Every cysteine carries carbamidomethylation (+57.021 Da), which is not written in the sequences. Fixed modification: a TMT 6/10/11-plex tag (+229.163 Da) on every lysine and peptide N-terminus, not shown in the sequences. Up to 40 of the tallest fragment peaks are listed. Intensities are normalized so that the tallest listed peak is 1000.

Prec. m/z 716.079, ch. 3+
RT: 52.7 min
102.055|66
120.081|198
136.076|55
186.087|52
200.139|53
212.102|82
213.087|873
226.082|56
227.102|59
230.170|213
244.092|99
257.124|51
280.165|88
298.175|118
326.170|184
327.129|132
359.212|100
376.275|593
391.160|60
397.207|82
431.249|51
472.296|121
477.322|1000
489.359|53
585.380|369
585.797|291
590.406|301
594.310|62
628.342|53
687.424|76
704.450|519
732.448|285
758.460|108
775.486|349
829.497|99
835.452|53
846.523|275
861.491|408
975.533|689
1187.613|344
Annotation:
376.275 y1 +K
477.322 y2 +T
590.406 y3 +L
704.450 y4 +N
775.486 y5 +A
846.523 y6 +A
359.212 b1 +E
472.296 b2 +L
585.380 b3 +L
732.448 b4 +F
861.491 b5 +E
975.533 b6 +N
1187.613 b8 +PD
687.424 y4-NH3
758.460 y5-NH3
829.497 y6-NH3
186.087 internal AN
212.102 internal NP
213.087 internal PD
226.082 internal EN-H2O
244.092 internal EN
257.124 internal AAN
326.170 internal PDI
327.129 internal NPD
391.160 internal FEN
397.207 internal PDIA
102.055 imm(E)
120.081 imm(F)
230.170 whole tag
Interpretation: ELLFENPDIAANLTK [99%]
Elemental formula: C92[13C]8H162N20[15N]2O29
Explained intensity: 89%
Bonds covered: 13 of 14
Protein: Adenylosuccinate lyase (DQK91_02565, A0A6P1ZM09)
Location: 406-420
Species: Oceanidesulfovibrio marinus
Residues whose order the peaks leave open: P7-D8

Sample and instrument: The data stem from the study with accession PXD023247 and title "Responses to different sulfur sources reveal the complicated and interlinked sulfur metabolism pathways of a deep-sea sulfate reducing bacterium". The specimen is from Oceanidesulfovibrio marinus. Conditions of this sample: run type: fraction series; strain: CS1; material: cells. The digest was prepared with trypsin. MS/MS on Q Exactive Plus, fragmentation by HCD.